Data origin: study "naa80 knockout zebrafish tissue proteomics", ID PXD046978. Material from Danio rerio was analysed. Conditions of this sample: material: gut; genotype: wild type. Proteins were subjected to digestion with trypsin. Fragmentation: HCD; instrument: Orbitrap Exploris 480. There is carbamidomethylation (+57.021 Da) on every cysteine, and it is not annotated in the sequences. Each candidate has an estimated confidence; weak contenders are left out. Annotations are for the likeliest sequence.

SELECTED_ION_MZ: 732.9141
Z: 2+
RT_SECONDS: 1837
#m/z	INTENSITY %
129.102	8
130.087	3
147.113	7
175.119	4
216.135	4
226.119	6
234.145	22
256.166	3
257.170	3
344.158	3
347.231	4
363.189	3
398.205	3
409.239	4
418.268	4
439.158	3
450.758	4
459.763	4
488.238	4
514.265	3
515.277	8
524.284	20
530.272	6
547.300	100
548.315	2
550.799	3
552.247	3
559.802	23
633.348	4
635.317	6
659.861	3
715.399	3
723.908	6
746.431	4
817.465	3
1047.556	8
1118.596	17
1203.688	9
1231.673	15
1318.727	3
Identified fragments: 559.80 (b10 2+) | 234.15 (y2) | 524.28 (b9 2+) | 1118.60 (b10) | 1231.67 (b11) | 1203.69 (a11) | 129.10 (y1-H2O) | 515.28 (b9-H2O 2+) | 1047.56 (b9) | 147.11 (y1) | 723.91 (precursor-H2O 2+) | 459.76 (b8 2+) | 746.43 (b6) | 347.23 (y3) | 450.76 (b8-H2O 2+) | 216.14 (y2-H2O) | 418.27 (y4) | 409.24 (b7 2+) | 633.35 (b5) | 550.80 (b10-H2O 2+) | 1318.73 (b12) | 817.47 (b7) | 130.09 (y1-NH3) | 659.86 (b12 2+)
Rank 1: RPIHEIATEAISK (confident, 99%)
Modified residues: none
Mass error: +2.7 ppm
Explained intensity: 55%
Precursor neutral mass: 1463.814 Da